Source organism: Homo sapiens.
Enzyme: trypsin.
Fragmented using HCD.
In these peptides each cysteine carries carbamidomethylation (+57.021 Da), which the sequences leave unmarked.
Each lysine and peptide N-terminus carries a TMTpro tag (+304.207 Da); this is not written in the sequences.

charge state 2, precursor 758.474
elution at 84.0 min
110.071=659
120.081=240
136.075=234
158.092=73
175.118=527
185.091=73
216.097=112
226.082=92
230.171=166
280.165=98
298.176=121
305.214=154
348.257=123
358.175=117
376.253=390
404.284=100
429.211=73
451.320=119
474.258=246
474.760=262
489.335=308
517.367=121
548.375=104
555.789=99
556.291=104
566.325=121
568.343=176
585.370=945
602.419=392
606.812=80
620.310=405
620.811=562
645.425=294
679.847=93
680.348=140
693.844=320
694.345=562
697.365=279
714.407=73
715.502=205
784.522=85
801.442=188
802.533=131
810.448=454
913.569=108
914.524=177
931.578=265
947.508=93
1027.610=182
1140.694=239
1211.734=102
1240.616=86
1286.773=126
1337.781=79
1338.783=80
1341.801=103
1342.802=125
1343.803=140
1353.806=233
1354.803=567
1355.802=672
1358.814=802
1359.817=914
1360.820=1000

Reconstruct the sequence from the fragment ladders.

Precursor m/z = 758.474, charge = 2+, neutral mass = 1514.933 Da.

y ladder as read from the C-terminus, with water plus a proton (19.018) as the base:
y1 175.118: +156.100 = R
y? 585.370: +410.252 = residues not identified by this step
y? 714.407: +129.037 = E
y? 801.442: +87.035 = S
y? 914.524: +113.082 = L/I
y? 1027.610: +113.086 = L/I
y? 1140.694: +113.084 = L/I
Last y ion to whole peptide (MH+): 375.25 = A with the terminal +304.21

Series: b; read from: N-terminus; start: a proton (1.007):
b1 376.253: +375.246 = A with the terminal +304.21
b2 489.335: +113.082 = L/I
b3 602.419: +113.084 = L/I
b4 715.502: +113.083 = L/I
b5 802.533: +87.031 = S
b6 931.578: +129.045 = E

Combined: ALLLSE[410.252]R. These steps give only the mass of each gap. L stands for leucine or isoleucine, which have the same mass.

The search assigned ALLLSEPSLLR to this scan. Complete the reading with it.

PSLL weighs 410.253, for the gap of 410.252.
Peptide mass: 1514.936 Da (calculated).

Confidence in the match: 0.99
Fragment annotation: 175.118 is y1, 585.370 is y5, 714.407 is y6, 801.442 is y7, 914.524 is y8, 1027.610 is y9, 1140.694 is y10, 376.253 is b1, 489.335 is b2, 602.419 is b3, 715.502 is b4, 802.533 is b5, 931.578 is b6, 158.092 is y1-NH3, 568.343 is y5-NH3, 784.522 is b5-H2O, 913.569 is b6-H2O, 348.257 is a1, 280.165 is internal PSL-H2O, 298.176 is internal PSL, 305.214 is cleaved tag